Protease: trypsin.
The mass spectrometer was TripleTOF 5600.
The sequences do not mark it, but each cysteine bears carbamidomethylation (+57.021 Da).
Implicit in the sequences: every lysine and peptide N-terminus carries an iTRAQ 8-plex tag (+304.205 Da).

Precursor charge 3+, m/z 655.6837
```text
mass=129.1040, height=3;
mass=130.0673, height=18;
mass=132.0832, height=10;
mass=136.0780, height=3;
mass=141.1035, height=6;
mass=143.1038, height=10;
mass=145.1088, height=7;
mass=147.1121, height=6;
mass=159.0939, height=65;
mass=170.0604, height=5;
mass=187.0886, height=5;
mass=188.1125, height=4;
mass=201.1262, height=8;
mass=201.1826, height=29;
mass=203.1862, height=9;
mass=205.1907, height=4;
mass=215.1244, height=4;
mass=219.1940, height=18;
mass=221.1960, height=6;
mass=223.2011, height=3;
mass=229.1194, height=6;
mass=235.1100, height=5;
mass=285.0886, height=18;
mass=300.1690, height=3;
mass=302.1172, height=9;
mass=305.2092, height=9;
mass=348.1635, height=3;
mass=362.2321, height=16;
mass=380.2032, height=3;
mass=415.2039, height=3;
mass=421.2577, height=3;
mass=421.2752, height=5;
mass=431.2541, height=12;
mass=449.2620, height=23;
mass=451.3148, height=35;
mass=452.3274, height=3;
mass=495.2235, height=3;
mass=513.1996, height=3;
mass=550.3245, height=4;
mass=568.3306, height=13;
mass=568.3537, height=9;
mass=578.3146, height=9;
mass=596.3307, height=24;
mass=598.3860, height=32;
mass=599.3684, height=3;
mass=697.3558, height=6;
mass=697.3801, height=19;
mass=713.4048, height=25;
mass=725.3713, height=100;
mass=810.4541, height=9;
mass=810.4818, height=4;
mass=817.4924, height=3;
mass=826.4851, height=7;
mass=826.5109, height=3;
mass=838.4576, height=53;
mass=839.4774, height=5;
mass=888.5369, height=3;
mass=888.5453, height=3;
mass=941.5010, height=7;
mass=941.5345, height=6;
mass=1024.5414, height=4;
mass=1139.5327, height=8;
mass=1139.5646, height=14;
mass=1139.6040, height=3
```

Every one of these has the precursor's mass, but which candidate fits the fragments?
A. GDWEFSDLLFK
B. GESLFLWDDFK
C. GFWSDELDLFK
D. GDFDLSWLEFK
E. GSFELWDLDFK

Candidate E: GSFELWDLDFK.

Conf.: 99%
Fragment matches:
ion	m/z
b(4)	725.3713
immonium W	159.0939
b(5)	838.4576
y(1)	451.3148
y(2)	598.3860
y(3)	713.4048
b(3)	596.3307
b(2)	449.2620
a(4)	697.3801
b(1)	362.2321
b(7)	1139.5646
a(3)	568.3306
b(2)-H2O	431.2541
whole tag	305.2092
b(3)-H2O	578.3146
y(4)	826.4851
y(5)	941.5345
a(2)	421.2752
b(6)	1024.5414
int. LW	300.1690